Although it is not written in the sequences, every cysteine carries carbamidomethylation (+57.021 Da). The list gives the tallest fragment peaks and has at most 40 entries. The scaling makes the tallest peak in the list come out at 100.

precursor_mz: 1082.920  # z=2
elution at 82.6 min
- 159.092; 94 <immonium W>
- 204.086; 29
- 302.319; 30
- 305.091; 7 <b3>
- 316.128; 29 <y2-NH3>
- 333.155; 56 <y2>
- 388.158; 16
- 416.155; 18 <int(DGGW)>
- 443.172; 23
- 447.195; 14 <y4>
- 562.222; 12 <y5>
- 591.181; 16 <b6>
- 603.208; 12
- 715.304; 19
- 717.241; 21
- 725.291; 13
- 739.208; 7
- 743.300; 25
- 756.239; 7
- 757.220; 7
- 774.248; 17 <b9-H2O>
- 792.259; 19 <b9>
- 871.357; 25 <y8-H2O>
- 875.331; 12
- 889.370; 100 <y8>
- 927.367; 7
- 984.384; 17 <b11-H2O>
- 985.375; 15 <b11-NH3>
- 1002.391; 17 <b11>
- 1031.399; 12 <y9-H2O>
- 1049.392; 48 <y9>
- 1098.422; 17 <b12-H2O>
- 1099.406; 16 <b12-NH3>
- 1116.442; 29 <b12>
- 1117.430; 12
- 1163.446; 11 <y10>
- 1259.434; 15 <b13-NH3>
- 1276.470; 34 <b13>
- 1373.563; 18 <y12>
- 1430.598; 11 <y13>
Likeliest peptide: SGCNGDSGGPLNCPTEDGGWQ, firm
Elemental formula: C85H125N27O36S2
Calculated monoisotopic mass: 2163.8222 Da
Intensity explained: 73%
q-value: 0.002
Observed mass: 2163.825 Da
Peptide ends: one end was not made by the enzyme

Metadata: Proteolysis: trypsin.